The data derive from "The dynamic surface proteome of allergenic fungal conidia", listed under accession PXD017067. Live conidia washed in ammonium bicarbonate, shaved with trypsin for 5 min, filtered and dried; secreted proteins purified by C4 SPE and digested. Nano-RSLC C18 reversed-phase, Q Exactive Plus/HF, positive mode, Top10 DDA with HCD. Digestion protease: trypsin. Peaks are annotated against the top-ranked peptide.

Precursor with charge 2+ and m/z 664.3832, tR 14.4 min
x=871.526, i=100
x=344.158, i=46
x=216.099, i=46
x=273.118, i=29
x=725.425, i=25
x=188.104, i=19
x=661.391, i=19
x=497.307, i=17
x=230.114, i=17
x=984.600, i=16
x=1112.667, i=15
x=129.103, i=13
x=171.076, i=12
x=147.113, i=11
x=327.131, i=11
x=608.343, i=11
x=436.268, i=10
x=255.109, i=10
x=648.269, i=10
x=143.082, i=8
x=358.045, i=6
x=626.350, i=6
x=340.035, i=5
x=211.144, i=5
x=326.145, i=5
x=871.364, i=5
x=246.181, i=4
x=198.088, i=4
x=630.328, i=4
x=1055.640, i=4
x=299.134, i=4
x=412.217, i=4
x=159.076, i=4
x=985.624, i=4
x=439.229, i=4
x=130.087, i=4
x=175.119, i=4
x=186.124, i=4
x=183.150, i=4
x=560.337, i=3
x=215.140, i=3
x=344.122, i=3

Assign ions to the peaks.
147.113 (y1 +K); 246.181 (y2 +V); 560.337 (y5 +GKE); 661.391 (y6 +T); 871.526 (y8 +PL); 436.268 (y8++); 984.600 (y9 +L); 1055.640 (y10 +A); 1112.667 (y11 +G); 216.099 (b2 +NT); 273.118 (b3 +G); 344.158 (b4 +A); 129.103 (y1-H2O); 130.087 (y1-NH3); 198.088 (b2-H2O); 255.109 (b3-H2O); 326.145 (b4-H2O); 327.131 (b4-NH3); 439.229 (b5-H2O); 188.104 (a2); 159.076 (int. TG); 183.150 (int. LP-CO); 186.124 (int. GK); 211.144 (int. LP); 215.140 (int. LT); 230.114 (int. TGA); 497.307 (int. PLTGK); 626.350 (int. PLTGKE)

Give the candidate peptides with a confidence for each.
NTGALPLTGKEVK 0.99